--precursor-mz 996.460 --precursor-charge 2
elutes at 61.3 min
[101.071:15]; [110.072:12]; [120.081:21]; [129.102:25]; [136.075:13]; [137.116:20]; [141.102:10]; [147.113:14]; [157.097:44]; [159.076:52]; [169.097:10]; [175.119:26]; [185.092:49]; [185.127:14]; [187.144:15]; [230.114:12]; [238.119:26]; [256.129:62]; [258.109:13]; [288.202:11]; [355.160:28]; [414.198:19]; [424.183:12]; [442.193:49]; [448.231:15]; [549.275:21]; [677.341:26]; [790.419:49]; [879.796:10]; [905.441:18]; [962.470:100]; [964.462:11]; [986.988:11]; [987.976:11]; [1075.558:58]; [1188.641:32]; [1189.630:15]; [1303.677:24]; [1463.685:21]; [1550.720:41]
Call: SPAE[Carbamidomethyl]SC[Carbamidomethyl]DLLGDIQTC[Carbamidomethyl]IR, 90%
Formula: C80H134N24O31S2 | Explained intensity: 76% | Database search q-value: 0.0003 | Protein: Myb-binding protein 1A (MYBBP1A, Q9BQG0) | Location: 609-625 | Species: Homo sapiens | Measured neutral mass: 1990.905 Da
What each peak is: 175.119 [y1] | 288.202 [y2] | 448.231 [y3] | 549.275 [y4] | 677.341 [y5] | 790.419 [y6] | 905.441 [y7] | 962.470 [y8] | 1075.558 [y9] | 1188.641 [y10] | 1303.677 [y11] | 1463.685 [y12] | 1550.720 [y13] | 185.092 [b2] | 256.129 [b3] | 442.193 [b4] | 238.119 [b3-H2O] | 424.183 [b4-H2O] | 157.097 [a2] | 414.198 [a4] | 141.102 [int(PA-CO)] | 169.097 [int(PA)] | 230.114 [int(QT)] | 258.109 [int(AE[Carbamidomethyl])] | 355.160 [int(PAE[Carbamidomethyl])] | 101.071 [imm(Q)]

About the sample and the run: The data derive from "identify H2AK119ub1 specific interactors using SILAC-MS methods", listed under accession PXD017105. Organism: Homo sapiens. Sample conditions: strain: HEK293T; material: nuclear extract pull-down; extract: mononucleosome pull-down, in-gel digest; bait: H2AK119ub1 mononucleosome and unmodified H2A mononucleosome mixed. The protease here was trypsin. Which instrument and fragmentation? Q Exactive and HCD.